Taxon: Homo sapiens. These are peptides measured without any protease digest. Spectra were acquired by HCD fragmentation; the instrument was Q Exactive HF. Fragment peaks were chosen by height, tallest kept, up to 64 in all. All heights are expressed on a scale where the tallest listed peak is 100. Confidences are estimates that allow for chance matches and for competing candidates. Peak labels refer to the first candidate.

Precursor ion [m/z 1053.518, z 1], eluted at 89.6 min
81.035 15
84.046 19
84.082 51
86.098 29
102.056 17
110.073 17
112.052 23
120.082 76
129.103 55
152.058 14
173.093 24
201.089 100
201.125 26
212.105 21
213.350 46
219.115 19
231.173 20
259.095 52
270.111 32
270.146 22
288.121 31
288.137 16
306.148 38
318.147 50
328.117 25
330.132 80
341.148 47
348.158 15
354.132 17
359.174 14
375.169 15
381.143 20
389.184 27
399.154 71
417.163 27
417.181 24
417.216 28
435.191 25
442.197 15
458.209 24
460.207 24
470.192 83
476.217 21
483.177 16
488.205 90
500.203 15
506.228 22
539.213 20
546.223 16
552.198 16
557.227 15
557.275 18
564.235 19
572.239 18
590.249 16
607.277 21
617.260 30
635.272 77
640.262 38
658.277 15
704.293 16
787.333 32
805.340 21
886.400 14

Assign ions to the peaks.
y2 +VL = 231.173, b2 +AE = 201.089, b3 +E = 330.132, b4 +S = 417.163, b5 +A = 488.205, b6 +F = 635.272, b5-H2O = 470.192, b6-H2O = 617.260, b7-H2O = 704.293, b8-H2O = 805.340, a2 = 173.093, a5 = 460.207, a6 = 607.277, int(ESA-H2O) = 270.111, int(ESA) = 288.121, int(SAF-H2O) = 288.137, int(SAF) = 306.148, int(ESAF) = 435.191, E-H2O immonium = 84.046, L/I immonium = 86.098, E immonium = 102.056, F immonium = 120.082

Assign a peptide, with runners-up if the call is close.
#1 AEESAFSTVL, 99%

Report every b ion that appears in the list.
b2, b3, b4, b5 and b6.

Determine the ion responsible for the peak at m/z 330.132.
m/z 330.132 represents b3, namely the first 3 residues (AEE), charge 1+.

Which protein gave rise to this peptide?
DmX-like protein 1 (DMXL1, Q9Y485), residues 616 to 625.